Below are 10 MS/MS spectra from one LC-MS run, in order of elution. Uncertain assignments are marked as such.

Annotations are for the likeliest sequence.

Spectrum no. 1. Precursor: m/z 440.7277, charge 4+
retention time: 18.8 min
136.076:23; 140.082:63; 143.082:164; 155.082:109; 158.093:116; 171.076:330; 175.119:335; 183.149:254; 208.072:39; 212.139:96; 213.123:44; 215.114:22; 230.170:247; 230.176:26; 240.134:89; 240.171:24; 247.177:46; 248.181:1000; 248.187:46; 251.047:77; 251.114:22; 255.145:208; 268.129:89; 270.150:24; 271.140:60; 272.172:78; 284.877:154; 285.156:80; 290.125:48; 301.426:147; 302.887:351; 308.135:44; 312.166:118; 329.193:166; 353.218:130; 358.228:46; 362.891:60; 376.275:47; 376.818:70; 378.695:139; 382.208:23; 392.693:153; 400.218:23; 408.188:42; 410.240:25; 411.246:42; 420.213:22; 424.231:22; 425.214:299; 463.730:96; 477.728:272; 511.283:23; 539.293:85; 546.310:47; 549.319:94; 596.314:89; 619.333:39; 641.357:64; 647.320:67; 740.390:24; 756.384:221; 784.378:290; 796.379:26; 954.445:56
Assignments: 175.119 [y1]; 272.172 [y2]; 329.193 [y3]; 539.293 [y5]; 270.150 [y5++]; 596.314 [y6]; 647.320 [b5]; 784.378 [b6]; 392.693 [b6++]; 954.445 [b8]; 477.728 [b8++]; 158.093 [y1-NH3]; 255.145 [y2-NH3]; 312.166 [y3-NH3]; 424.231 [y4-H2O]; 425.214 [y4-NH3]; 756.384 [a6]; 268.129 [int. P[Oxidation]GP]; 308.135 [int. GHP[Oxidation]]; 230.170 [intact tag]
Likeliest peptide: [TMT6plex]-DGTSGHP[Oxidation]GPIGPP[Oxidation]GPR
Reliability: 75%
Not ruled out: none found
Neutral mass: 1758.882 Da

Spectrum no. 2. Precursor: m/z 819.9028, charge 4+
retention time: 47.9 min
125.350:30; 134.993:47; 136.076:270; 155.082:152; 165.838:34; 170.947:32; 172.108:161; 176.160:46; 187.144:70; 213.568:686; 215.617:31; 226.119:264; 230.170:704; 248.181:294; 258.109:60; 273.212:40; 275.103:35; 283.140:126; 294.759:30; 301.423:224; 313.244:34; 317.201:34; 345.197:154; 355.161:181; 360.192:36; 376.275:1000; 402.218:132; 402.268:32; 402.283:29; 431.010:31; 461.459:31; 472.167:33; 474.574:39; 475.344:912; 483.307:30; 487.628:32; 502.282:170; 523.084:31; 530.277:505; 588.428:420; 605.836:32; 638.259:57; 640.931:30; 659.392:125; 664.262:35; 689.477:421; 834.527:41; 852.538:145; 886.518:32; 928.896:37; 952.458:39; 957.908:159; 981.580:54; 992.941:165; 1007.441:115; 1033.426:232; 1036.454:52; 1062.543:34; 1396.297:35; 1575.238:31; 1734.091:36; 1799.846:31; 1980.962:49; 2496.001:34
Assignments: 376.275 [y1]; 475.344 [y2]; 588.428 [y3]; 689.477 [y4]; 852.538 [y5]; 981.580 [y6]; 345.197 [b1]; 402.218 [b2]; 530.277 [b3]; 1033.426 [b7]; 928.896 [b14++]; 834.527 [y5-H2O]; 317.201 [a1]; 502.282 [a3]; 155.082 [int. GP]; 226.119 [int. QP]; 258.109 [int. QE]; 283.140 [int. GQP]; 355.161 [int. PQE]; 136.076 [immonium Y]; 230.170 [intact tag]
Likeliest peptide: [TMT6plex]-DGQPC[Carbamidomethyl]MDHDRQTGEGVGPQEYTLVK[TMT6plex] at M+1
Reliability: 85%
Not ruled out: none found
PTMs: a TMT 6/10/11-plex tag on the N-terminus, carbamidomethylation on C5 and a TMT 6/10/11-plex tag on K25
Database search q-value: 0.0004
Neutral mass: 3275.582 Da (M+1 peak)
Residues the ladder does not order: P4-D7, H8-E14, G15-Q19

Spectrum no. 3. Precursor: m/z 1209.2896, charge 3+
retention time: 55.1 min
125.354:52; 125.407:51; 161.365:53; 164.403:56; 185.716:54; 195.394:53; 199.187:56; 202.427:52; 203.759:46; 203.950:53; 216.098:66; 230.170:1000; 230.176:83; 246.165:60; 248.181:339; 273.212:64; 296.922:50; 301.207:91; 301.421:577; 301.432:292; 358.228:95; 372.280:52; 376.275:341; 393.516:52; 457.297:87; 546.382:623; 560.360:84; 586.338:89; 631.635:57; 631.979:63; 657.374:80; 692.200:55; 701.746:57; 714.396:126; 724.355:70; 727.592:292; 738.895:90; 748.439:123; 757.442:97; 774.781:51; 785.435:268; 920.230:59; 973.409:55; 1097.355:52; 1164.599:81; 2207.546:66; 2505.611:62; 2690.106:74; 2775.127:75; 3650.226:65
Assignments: 376.275 [y1]; 546.382 [y3]; 748.439 [y5]; 1164.599 [y9]; 301.207 [b1]; 358.228 [b2]; 457.297 [b3]; 586.338 [b4]; 657.374 [b5]; 714.396 [b6]; 785.435 [b7]; 273.212 [a1]; 757.442 [a7]; 230.170 [intact tag]
Likeliest peptide: [TMT6plex]-AGVEAGAPPGRAPDQEETNTLVANTSNSN[Deamidated]GLK[TMT6plex] at M+1
Reliability: 90%
Not ruled out: none found
PTMs: a TMT 6/10/11-plex tag on the N-terminus, deamidation on N29 and a TMT 6/10/11-plex tag on K32
Neutral mass: 3624.847 Da (M+1 peak)
Residues the ladder does not order: P8-A23, N24-N27, S28-N29, G30-L31

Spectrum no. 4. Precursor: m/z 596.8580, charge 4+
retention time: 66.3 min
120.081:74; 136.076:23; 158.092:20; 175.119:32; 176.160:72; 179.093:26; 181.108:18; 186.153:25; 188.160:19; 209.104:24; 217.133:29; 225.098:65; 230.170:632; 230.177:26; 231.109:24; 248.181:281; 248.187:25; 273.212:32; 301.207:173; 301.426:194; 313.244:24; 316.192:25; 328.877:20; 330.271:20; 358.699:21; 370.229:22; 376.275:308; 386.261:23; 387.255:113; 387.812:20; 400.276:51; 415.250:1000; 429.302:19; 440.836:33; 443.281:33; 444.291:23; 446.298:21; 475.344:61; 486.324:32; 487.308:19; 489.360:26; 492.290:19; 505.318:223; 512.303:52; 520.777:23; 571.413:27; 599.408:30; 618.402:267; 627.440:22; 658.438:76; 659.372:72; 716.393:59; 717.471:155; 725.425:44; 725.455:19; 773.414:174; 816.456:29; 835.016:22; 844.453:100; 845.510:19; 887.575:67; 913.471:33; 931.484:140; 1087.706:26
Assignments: 376.275 [y1]; 505.318 [y2]; 618.402 [y3]; 717.471 [y4]; 887.575 [y6]; 444.291 [y6++]; 658.438 [y8++]; 301.207 [b1]; 415.250 [b2]; 512.303 [b3]; 659.372 [b4]; 716.393 [b5]; 773.414 [b6]; 844.453 [b7]; 931.484 [b8]; 487.308 [y2-H2O]; 913.471 [b8-H2O]; 273.212 [a1]; 387.255 [a2]; 816.456 [a7]; 181.108 [int. HA-CO]; 209.104 [int. HA]; 225.098 [int. SH]; 429.302 [int. AK[TMT6plex]]; 486.324 [int. AK[TMT6plex]G]; 599.408 [int. AK[TMT6plex]GI]; 627.440 [int. K[TMT6plex]GIV]; 120.081 [immonium F]; 230.170 [intact tag]
Likeliest peptide: [TMT6plex]-ANPFGGASHAK[TMT6plex]GIVLEK[TMT6plex] at M+1
Reliability: 99%
Not ruled out: none found
PTMs: a TMT 6/10/11-plex tag on the N-terminus, a TMT 6/10/11-plex tag on K11 and a TMT 6/10/11-plex tag on K17
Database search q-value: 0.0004
Neutral mass: 2383.403 Da (M+1 peak)
Residues the ladder does not order: A10-K11, G12-I13

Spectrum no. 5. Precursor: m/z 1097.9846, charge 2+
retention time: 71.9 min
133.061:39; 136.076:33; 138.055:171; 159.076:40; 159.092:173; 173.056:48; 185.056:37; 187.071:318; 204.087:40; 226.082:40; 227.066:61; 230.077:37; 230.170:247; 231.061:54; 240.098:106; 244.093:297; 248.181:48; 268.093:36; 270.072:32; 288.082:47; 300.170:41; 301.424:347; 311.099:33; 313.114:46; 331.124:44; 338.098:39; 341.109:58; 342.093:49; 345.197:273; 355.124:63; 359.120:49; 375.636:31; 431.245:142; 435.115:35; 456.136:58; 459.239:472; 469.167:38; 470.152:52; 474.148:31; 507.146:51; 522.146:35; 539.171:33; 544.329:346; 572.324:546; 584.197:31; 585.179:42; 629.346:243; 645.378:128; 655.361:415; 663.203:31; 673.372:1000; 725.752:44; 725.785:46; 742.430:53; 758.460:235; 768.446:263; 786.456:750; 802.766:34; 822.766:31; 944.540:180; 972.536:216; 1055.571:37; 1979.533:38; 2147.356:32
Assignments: 345.197 [b1]; 459.239 [b2]; 572.324 [b3]; 673.372 [b4]; 786.456 [b5]; 972.536 [b6]; 187.071 [y2-H2O]; 244.093 [y3-H2O]; 655.361 [b4-H2O]; 768.446 [b5-H2O]; 1055.571 [b7-H2O]; 431.245 [a2]; 544.329 [a3]; 645.378 [a4]; 758.460 [a5]; 944.540 [a6]; 173.056 [int. DG]; 230.077 [int. DGG]; 231.061 [int. DD]; 288.082 [int. DDG]; 300.170 [int. LW]; 313.114 [int. SDQ-H2O]; 331.124 [int. SDQ]; 359.120 [int. QDD]; 474.148 [int. QDDD]; 159.092 [immonium W]; 230.170 [intact tag]
Likeliest peptide: [TMT6plex]-DNLTLWTSDQQDDDGGEG
Reliability: 85%
Not ruled out: none found
PTMs: a TMT 6/10/11-plex tag on the N-terminus
Mass error: +2.1 ppm
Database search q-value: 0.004
Neutral mass: 2193.955 Da
Termini: one end was not made by the enzyme
Residues the ladder does not order: T7-G18

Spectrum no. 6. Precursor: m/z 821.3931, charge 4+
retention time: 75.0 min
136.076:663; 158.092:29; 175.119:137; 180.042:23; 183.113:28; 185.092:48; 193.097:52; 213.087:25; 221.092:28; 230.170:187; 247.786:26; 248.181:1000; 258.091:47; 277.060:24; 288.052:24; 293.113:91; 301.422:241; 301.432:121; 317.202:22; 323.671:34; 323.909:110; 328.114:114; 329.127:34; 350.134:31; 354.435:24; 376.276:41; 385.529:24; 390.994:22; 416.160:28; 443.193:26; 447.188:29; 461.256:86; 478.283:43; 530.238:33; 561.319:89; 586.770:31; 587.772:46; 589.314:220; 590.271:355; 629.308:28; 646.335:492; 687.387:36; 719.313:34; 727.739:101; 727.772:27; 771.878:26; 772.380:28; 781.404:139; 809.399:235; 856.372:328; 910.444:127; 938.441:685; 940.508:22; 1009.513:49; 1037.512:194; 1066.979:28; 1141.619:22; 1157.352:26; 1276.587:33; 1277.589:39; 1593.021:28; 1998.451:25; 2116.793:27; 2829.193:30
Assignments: 175.119 [y1]; 317.202 [b1]; 461.256 [b3]; 589.314 [b4]; 646.335 [b5]; 809.399 [b6]; 938.441 [b7]; 1037.512 [b8]; 158.092 [y1-NH3]; 629.308 [b5-NH3]; 561.319 [a4]; 781.404 [a6]; 910.444 [a7]; 1009.513 [a8]; 328.114 [int. PDD]; 329.127 [int. PC[Carbamidomethyl]A]; 350.134 [int. GYE]; 416.160 [int. PC[Carbamidomethyl]AS]; 136.076 [immonium Y]; 230.170 [intact tag]
Likeliest peptide: [TMT6plex]-SSGQGYEVIPDDFDAASLDHEPC[Carbamidomethyl]ASRAR at M+3
Reliability: 90%
Not ruled out: none found
PTMs: a TMT 6/10/11-plex tag on the N-terminus and carbamidomethylation on C23
Neutral mass: 3281.543 Da (M+3 peak)
Residues the ladder does not order: S2-G3, I9-A27

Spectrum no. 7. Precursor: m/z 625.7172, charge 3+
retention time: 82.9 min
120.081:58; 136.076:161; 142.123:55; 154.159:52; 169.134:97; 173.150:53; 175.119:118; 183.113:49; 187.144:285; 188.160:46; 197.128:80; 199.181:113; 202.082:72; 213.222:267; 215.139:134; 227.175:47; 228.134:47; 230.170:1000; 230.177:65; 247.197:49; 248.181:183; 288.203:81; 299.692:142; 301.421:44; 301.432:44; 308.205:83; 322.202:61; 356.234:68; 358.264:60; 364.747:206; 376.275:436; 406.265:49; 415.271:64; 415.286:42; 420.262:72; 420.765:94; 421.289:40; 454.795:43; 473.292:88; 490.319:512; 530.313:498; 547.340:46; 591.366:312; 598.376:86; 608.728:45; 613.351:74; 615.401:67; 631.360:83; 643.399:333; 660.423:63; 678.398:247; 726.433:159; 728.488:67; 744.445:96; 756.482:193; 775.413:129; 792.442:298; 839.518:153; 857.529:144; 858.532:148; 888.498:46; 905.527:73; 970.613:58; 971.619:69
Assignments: 376.275 [y1]; 490.319 [y2]; 591.366 [y3]; 678.398 [y4]; 792.442 [y5]; 905.527 [y6]; 415.286 [b2]; 530.313 [b3]; 643.399 [b4]; 322.202 [b4++]; 756.482 [b5]; 857.529 [b6]; 970.613 [b7]; 358.264 [y1-H2O]; 473.292 [y2-NH3]; 775.413 [y5-NH3]; 888.498 [y6-NH3]; 839.518 [b6-H2O]; 420.262 [b6-H2O++]; 615.401 [a4]; 728.488 [a5]; 187.144 [int. LT-CO]; 197.128 [int. LT-H2O]; 199.181 [int. IL-CO]; 202.082 [int. NS]; 215.139 [int. LT]; 227.175 [int. IL]; 228.134 [int. LN]; 230.170 [intact tag]; 858.532 [b6 isotope]; 971.619 [b7 isotope]
Likeliest peptide: K[TMT6plex]GDILTLLNSTNK[TMT6plex]
Reliability: 55%
Not ruled out: [TMT6plex]-KGDILTLLNSTNK[TMT6plex], 45%
The fragments leave the site open.
Neutral mass: 1874.130 Da

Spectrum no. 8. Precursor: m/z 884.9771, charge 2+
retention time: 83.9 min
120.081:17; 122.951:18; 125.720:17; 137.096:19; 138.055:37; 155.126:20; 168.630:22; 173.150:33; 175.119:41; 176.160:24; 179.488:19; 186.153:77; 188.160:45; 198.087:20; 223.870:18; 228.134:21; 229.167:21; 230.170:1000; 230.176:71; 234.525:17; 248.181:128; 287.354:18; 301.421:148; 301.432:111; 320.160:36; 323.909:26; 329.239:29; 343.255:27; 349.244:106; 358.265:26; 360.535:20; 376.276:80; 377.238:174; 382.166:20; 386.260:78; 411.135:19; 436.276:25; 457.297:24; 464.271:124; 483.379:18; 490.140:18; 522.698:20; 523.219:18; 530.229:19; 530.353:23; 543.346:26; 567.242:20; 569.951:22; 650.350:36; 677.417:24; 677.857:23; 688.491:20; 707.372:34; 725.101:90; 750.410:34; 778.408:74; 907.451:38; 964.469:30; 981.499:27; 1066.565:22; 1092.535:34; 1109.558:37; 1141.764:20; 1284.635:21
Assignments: 320.160 [y3]; 677.417 [y4]; 377.238 [b1]; 464.271 [b2]; 650.350 [b3]; 707.372 [b4]; 778.408 [b5]; 907.451 [b6]; 964.469 [b7]; 1092.535 [b8]; 349.244 [a1]; 436.276 [a2]; 750.410 [a5]; 543.346 [int. GQK[TMT6plex]]; 120.081 [immonium F]; 230.170 [intact tag]
Likeliest peptide: [TMT6plex]-FSWGAEGQK[TMT6plex]PGF
Reliability: 99%
Not ruled out: none found
PTMs: a TMT 6/10/11-plex tag on the N-terminus and a TMT 6/10/11-plex tag on K9
Mass error: +2.6 ppm
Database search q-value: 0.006
Neutral mass: 1767.940 Da
Termini: one end was not made by the enzyme
Residues the ladder does not order: P10-F12

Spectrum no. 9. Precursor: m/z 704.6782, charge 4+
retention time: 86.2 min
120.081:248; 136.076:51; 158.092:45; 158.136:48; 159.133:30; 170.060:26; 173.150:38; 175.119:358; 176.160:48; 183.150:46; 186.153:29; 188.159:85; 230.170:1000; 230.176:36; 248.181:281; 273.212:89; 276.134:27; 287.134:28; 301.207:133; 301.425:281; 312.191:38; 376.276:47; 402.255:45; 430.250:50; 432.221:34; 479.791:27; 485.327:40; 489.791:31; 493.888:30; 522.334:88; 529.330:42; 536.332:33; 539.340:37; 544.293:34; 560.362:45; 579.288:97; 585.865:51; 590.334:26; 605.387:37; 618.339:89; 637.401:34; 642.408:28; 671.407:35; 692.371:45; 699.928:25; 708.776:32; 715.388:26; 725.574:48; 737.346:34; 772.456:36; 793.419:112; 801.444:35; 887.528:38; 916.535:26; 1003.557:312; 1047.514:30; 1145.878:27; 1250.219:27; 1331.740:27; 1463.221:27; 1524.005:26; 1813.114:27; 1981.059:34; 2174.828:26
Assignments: 175.119 [y1]; 432.221 [y3]; 579.288 [y4]; 692.371 [y5]; 793.419 [y6]; 1003.557 [y8]; 301.207 [b1]; 430.250 [b2]; 544.293 [b3]; 479.791 [b5++]; 536.332 [b6++]; 585.865 [b7++]; 642.408 [b8++]; 699.928 [b9++]; 1813.114 [b11]; 708.776 [b14+++]; 158.092 [y1-NH3]; 287.134 [y2-NH3]; 273.212 [a1]; 402.255 [a2]; 312.191 [int. PIT]; 529.330 [int. NGK[TMT6plex]]; 120.081 [immonium F]; 230.170 [intact tag]
Likeliest peptide: [TMT6plex]-AENGK[TMT6plex]LVIN[Deamidated]GK[TMT6plex]PITIFQER
Reliability: 45%
Not ruled out: [TMT6plex]-AENGK[TMT6plex]LVINGK[TMT6plex]PITIFQER at M+1, 45%
Deamidation and a 13C precursor both add about 1 Da.
Neutral mass: 2814.684 Da

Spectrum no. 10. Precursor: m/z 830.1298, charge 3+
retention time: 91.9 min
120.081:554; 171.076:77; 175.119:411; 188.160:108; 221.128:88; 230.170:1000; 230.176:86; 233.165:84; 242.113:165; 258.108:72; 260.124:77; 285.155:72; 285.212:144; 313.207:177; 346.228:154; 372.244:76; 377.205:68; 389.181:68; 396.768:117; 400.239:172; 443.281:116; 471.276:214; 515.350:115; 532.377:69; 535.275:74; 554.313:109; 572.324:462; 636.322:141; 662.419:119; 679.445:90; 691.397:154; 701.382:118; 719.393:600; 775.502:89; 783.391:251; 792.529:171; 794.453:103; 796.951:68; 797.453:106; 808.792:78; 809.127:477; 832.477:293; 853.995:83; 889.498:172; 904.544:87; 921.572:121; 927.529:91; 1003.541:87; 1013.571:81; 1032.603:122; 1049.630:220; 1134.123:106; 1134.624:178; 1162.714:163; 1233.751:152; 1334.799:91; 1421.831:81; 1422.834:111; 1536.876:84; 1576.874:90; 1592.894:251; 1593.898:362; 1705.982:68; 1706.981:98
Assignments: 175.119 [y1]; 532.377 [y2]; 679.445 [y3]; 792.529 [y4]; 396.768 [y4++]; 921.572 [y5]; 1049.630 [y6]; 1162.714 [y7]; 1233.751 [y8]; 1334.799 [y9]; 1421.831 [y10]; 1592.894 [y12]; 796.951 [y12++]; 1705.982 [y13]; 377.205 [b1]; 535.275 [b3]; 636.322 [b4]; 783.391 [b5]; 515.350 [y2-NH3]; 662.419 [y3-NH3]; 775.502 [y4-NH3]; 904.544 [y5-NH3]; 1032.603 [y6-NH3]; 400.239 [b2-CH4SO]; 471.276 [b3-CH4SO]; 572.324 [b4-CH4SO]; 719.393 [b5-CH4SO]; 832.477 [b6-CH4SO]; 889.498 [b7-CH4SO]; 1003.541 [b8-CH4SO]; 808.792 [p-CH4SO+++]; 242.113 [int. SAT-H2O]; 260.124 [int. SAT]; 285.155 [int. IGN]; 120.081 [immonium F]; 230.170 [intact tag]; 797.453 [y12++ isotope]; 1422.834 [y10 isotope]; 1593.898 [y12 isotope]; 1706.981 [y13 isotope]
Likeliest peptide: [TMT6plex]-M[Oxidation]SATFIGNSTAIQELFK[TMT6plex]R
Reliability: 65%
Not ruled out: [TMT6plex]-M[Oxidation]ASTFIGNSTAIQELFK[TMT6plex]R, 20%
The fragments do not clearly separate these candidates.
Neutral mass: 2487.368 Da

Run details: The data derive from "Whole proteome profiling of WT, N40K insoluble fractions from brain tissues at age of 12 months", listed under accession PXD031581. The sample originates from Mus musculus. The sample: run type: fraction series; material: hippocampus; time: 12 months of age; extract: RIPA-insoluble fraction (8 M urea, 2% SDS); tmt mix: wild type and N40K transgenic; fraction: 28. The digesting enzyme was trypsin. MS2 spectra: HCD, acquired on Q Exactive HF.